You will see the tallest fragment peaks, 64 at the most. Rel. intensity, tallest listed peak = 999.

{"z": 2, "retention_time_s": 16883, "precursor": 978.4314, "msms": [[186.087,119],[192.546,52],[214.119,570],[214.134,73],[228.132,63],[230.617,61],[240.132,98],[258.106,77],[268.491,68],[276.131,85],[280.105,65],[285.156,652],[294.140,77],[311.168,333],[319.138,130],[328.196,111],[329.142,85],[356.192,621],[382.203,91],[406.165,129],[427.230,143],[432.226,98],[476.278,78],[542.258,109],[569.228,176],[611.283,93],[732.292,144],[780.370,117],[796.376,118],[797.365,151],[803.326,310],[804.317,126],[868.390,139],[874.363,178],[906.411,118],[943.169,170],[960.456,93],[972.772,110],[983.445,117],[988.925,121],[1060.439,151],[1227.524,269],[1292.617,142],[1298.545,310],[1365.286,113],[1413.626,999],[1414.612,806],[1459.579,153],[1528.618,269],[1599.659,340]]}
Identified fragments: 319.14 = y2 | 406.17 = y3 | 569.23 = y4 | 732.29 = y5 | 803.33 = y6 | 874.36 = y7 | 1060.44 = y8 | 1413.63 = y12 | 1528.62 = y13 | 1599.66 = y14 | 214.12 = b3 | 285.16 = b4 | 356.19 = b5 | 427.23 = b6 | 542.26 = b7 | 1298.55 = y11-H2O | 328.20 = a5 | 186.09 = NA internal | 258.11 = AAD internal | 329.14 = AAAD internal
Suggested sequence: AAAAAADPNAAWAAYYSHY as its M+1 isotope
Conf.: 0.50
Runners-up: AAAAAADPN(+0.98)AAWAAYYSHY - 0.40
Source protein: Far upstream element-binding protein 2 (KHSRP, Q92945)
Protein positions: 565-583
Organism: Homo sapiens
Measured neutral mass: 1954.848 Da (M+1 peak)

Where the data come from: Taxon: Homo sapiens. Sample conditions: material: cell lysate tryptic digest; method: 1D RP UHPLC-MS/MS, 600 min gradient. Method used for fragmentation: HCD.